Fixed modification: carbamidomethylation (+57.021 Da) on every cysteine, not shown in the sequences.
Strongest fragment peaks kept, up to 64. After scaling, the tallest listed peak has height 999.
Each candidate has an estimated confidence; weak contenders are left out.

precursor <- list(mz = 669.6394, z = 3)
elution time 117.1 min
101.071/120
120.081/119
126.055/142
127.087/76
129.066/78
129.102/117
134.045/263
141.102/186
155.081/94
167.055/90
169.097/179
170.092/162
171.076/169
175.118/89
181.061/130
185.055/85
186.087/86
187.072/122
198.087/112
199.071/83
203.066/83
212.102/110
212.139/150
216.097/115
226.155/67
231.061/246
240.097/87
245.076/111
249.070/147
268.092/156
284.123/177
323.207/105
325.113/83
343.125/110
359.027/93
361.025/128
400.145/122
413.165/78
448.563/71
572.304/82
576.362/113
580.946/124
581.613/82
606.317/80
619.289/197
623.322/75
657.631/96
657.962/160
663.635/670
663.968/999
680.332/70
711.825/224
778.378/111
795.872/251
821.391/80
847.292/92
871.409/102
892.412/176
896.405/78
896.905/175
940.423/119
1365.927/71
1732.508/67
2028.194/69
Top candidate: QSSGGPAPRPPKPADEADDD 90%
PTMs: none
Backbone bonds with an ion: 6 of 19
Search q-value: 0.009
Protein: T-complex protein 1 subunit theta (bma-cct-8, A0A0J9Y538)
Organism: Brugia malayi
Residues the ladder does not order: Q1-S2, S3-G5, P6-A7, P8-K12, P13-D18
Explained peaks:
m/z 663.968: p-NH3+++
m/z 663.635: p-H2O+++
m/z 134.045: y1
m/z 795.872: y15++
m/z 231.061: y2-H2O
m/z 711.825: y13++
m/z 141.102: int(PA-CO)
m/z 169.097: int(PA)
m/z 284.123: int(PAD)
m/z 249.070: y2
m/z 400.145: b5-NH3
m/z 187.072: int(AD)
m/z 101.071: a1
m/z 216.097: b2
m/z 576.362: int(PRPPK)
m/z 198.087: b2-H2O
m/z 778.378: b16-NH3++
m/z 245.076: int(DE)
m/z 343.125: b4-NH3
m/z 212.102: int(GGP)
m/z 323.207: int(PPK)
m/z 871.409: b18-NH3++
m/z 155.081: int(GP)
m/z 847.292: y8
m/z 199.071: b2-NH3
m/z 821.391: b9-NH3
m/z 896.405: y18++
m/z 413.165: int(PADE)
m/z 127.087: int(GP-CO)
m/z 226.155: int(PK)

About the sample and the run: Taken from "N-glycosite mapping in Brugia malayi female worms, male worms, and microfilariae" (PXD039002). Taxonomy: Brugia malayi. Recorded for this sample: material: whole worms; time: adult male; treatment: PNGase F deglycosylation in 18O water; extract: total tryptic peptides (no enrichment). Proteins were subjected to digestion with trypsin. Source instrument: Q Exactive.